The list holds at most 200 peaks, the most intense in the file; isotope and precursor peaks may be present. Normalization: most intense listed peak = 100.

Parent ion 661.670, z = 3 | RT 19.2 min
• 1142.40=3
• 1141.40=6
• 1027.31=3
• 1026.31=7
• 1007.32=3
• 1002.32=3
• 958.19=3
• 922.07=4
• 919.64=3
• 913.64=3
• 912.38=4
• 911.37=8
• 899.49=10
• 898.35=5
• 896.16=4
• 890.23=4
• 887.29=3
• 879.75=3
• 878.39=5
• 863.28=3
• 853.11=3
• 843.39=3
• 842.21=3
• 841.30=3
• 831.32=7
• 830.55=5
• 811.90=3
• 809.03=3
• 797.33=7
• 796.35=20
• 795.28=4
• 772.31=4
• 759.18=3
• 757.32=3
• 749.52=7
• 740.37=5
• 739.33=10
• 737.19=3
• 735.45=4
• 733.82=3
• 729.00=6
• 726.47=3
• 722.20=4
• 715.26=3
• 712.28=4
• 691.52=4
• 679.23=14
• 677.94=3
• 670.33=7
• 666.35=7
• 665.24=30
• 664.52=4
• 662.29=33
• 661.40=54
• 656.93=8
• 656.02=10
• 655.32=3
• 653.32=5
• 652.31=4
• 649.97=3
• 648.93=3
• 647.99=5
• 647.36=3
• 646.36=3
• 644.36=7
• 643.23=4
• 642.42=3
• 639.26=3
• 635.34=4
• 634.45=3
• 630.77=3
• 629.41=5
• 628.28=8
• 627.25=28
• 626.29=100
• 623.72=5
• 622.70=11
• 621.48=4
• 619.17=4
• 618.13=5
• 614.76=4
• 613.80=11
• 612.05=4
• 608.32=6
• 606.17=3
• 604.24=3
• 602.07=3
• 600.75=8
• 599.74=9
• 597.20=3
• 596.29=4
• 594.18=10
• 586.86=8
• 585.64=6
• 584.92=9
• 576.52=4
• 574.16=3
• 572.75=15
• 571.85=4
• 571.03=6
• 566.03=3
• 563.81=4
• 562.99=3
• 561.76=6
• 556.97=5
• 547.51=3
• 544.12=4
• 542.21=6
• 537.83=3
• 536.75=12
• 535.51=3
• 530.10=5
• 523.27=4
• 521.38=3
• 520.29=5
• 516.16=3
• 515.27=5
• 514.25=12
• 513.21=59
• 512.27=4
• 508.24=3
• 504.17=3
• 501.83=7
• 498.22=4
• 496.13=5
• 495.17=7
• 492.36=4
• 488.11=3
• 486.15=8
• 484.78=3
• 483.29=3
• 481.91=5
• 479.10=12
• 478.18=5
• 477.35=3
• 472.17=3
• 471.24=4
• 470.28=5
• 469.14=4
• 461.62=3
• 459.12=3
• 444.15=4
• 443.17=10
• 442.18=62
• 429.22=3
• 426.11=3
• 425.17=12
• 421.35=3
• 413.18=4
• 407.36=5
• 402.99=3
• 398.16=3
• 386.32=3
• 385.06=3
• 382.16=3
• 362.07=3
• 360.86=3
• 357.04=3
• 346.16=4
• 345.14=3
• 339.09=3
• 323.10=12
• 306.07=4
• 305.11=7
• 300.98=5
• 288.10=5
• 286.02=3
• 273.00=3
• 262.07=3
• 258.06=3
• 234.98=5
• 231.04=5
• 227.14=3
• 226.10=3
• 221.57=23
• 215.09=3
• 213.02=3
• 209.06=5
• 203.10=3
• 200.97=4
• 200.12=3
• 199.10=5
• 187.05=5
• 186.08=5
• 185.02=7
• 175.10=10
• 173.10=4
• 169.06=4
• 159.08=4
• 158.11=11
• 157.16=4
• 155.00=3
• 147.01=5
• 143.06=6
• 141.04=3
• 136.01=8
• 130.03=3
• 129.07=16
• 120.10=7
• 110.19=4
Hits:
* NAHYDKLDDDGIIAPGIR, 99%
PTMs: none
Chemical formula: C86H135N25O29
Matched intensity: 36%
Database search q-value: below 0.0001
Protein match: DNA-directed RNA polymerase II subunit RPB2 (Polr2B, P08266)
Residues: 844-861
Order taken from the database: N1-A2, D5-D8
Identified fragments: 175.10 [y1], 288.10 [y2], 345.14 [y3], 442.18 [y4], 221.57 [y4++], 513.21 [y5], 626.29 [y6], 739.33 [y7], 796.35 [y8], 899.49 [y16++], 323.10 [b3], 486.15 [b4], 479.10 [b8++], 536.75 [b9++], 594.18 [b10++], 622.70 [b11++], 679.23 [b12++], 425.17 [y4-NH3], 613.80 [b11-H2O++], 136.01 [immonium Y], 426.11 [y4-NH3 13C], 443.17 [y4 13C], 514.25 [y5 13C], 627.25 [y6 13C], 740.37 [y7 13C], 797.33 [y8 13C]

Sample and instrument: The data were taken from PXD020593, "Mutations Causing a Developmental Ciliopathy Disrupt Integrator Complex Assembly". Organisms in this study: Drosophila melanogaster and Homo sapiens. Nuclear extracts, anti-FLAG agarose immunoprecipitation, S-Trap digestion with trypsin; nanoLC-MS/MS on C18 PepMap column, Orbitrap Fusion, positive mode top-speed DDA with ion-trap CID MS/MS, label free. The sample: strain: S2. The protease used was trypsin. MS/MS acquired on Orbitrap Fusion. Fragment tolerance: 0.5 m/z.